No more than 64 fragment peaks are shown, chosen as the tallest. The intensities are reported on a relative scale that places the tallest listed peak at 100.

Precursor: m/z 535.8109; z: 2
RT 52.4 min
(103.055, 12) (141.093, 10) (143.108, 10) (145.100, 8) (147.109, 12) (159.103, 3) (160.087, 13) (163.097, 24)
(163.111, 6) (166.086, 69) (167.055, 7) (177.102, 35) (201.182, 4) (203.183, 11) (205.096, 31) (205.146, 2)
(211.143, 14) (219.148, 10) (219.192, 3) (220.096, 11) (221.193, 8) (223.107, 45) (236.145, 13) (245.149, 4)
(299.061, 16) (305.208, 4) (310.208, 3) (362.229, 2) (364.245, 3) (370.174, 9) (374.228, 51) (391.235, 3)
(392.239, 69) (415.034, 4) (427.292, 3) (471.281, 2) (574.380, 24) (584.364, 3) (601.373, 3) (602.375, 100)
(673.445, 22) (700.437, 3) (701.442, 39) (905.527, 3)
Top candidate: [iTRAQ8plex]-SPLVFGF
P(correct): 0.98
Not ruled out: n/a
Modifications: an iTRAQ 8-plex tag on the N-terminus | Monoisotopic mass: 1069.6115 Da | Mass error: -4.0 ppm | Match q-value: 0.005 | Specificity: one end was not made by the enzyme
Peak annotations: 602.375 -> b3 | 392.239 -> b1 | 166.086 -> y1 | 223.107 -> y2 | 701.442 -> b4 | 205.096 -> y2-H2O | 574.380 -> a3 | 673.445 -> a4 | 211.143 -> int PL | 370.174 -> y3 | 305.208 -> intact tag | 364.245 -> a1 | 310.208 -> int PLV | 584.364 -> b3-H2O | 905.527 -> b6 | 471.281 -> b2-H2O

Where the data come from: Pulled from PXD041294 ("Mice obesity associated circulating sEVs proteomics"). The sample: organism: Mus musculus; strain: C57BL/6; material: circulating small extracellular vesicles from blood; extract: ultracentrifugation-purified small extracellular vesicles, tryptic peptides; diet: control diet and high fat diet samples mixed (iTRAQ). The peptides come from proteins digested with trypsin. What were the spectra measured on? Q Exactive.